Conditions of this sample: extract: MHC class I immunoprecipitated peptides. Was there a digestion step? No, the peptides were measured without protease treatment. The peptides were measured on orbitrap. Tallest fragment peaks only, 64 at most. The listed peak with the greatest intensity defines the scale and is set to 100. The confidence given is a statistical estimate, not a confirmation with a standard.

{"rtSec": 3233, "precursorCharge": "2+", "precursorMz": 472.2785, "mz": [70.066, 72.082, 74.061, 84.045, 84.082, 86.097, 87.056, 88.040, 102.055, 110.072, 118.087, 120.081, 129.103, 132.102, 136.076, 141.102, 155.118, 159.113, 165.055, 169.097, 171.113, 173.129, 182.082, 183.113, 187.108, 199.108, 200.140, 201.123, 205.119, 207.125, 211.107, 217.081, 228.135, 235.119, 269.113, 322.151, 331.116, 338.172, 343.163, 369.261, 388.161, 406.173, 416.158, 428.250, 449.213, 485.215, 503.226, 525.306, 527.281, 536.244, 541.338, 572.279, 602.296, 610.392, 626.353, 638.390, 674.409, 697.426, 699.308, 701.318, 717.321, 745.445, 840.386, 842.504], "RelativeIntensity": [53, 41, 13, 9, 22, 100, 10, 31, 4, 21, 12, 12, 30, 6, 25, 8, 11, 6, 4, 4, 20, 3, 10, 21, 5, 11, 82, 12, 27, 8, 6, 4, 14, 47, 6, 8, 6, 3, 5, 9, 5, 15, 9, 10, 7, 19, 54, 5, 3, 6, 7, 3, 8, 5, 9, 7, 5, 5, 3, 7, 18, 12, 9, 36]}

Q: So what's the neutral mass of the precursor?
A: Take the m/z, subtract 1.00728, multiply what remains by 2, and you get 942.542 Da.

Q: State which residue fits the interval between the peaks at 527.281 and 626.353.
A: They sit 99.072 apart, and that matches valine (V) (residue mass 99.068).

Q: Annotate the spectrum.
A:
118.087 → y_1
205.119 → y_2
674.409 → y_6
745.445 → y_7
842.504 → y_8
199.108 → b_2
527.281 → b_5
626.353 → b_6
187.108 → y_2-H2O
74.061 → a_1
171.113 → a_2
428.250 → int AEKV
525.306 → int PAEKV
638.390 → int PAEKVI
70.066 → immonium P
72.082 → immonium V
84.045 → immonium E-H2O
84.082 → immonium K-NH3
86.097 → immonium L/I
102.055 → immonium E

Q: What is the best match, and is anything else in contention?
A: {"TPAEKVISV": "99%"}

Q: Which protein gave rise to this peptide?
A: Protocadherin Fat 1 (FAT1, Q14517), residues 2558 to 2566.

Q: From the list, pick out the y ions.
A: y1, y2, y6, y7 and y8.

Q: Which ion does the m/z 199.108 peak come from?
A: Peak m/z 199.108 -> b_2: the first 2 residues (TP), charge 1+.